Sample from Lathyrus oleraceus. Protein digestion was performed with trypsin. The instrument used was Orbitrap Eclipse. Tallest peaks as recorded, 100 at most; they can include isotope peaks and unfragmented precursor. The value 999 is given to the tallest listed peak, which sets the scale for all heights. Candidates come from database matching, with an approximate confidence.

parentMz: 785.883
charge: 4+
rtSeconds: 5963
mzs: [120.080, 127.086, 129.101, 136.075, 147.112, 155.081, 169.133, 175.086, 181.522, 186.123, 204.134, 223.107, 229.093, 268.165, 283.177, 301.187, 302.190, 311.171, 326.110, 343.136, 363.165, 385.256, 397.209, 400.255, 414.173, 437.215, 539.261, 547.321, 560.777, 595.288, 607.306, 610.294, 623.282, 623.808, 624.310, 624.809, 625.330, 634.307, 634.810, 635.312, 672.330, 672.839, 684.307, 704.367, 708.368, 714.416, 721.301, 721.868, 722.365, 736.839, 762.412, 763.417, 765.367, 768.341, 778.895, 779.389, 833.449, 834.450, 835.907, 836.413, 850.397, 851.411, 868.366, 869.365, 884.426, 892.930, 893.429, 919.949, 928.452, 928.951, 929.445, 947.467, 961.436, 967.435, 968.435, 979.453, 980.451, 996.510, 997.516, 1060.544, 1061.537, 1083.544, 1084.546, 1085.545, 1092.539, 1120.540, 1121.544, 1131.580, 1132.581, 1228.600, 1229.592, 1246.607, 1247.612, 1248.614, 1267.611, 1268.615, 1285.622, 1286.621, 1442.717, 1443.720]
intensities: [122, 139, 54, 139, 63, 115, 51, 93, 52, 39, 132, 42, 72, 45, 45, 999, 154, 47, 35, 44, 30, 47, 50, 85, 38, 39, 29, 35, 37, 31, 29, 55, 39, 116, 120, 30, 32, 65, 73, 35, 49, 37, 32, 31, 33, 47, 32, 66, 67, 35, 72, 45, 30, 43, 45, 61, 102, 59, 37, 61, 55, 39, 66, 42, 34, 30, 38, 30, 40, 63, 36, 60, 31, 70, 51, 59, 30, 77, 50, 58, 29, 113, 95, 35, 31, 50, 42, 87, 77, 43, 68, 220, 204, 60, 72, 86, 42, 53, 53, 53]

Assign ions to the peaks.
  120.080 imm(F)
  127.086 a2
  129.101 y1-H2O
  136.075 imm(Y)
  147.112 y1
  155.081 b2
  186.123 y2-H2O
  204.134 y2
  229.093 internal NN
  268.165 b3
  283.177 y3-H2O
  301.187 y3
  302.190 y3 iso1
  311.171 internal PVN
  343.136 internal NNN
  363.165 internal TNF
  397.209 b4
  400.255 y4
  414.173 internal NNNA
  437.215 internal LADH
  547.321 y5
  607.306 b6-NH3
  610.294 internal PVNNNA
  623.282 b12-NH3²⁺
  762.412 y7
  763.417 y7 iso1
  833.449 y8
  834.450 y8 iso1
  996.510 y9
  997.516 y9 iso1
  1060.544 b10
  1083.544 y10
  1084.546 y10 iso1
  1085.545 y10 iso2

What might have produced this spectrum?
GPLENLADHLSDPVNNNAWSYATNFVPGK
How sure: 0.99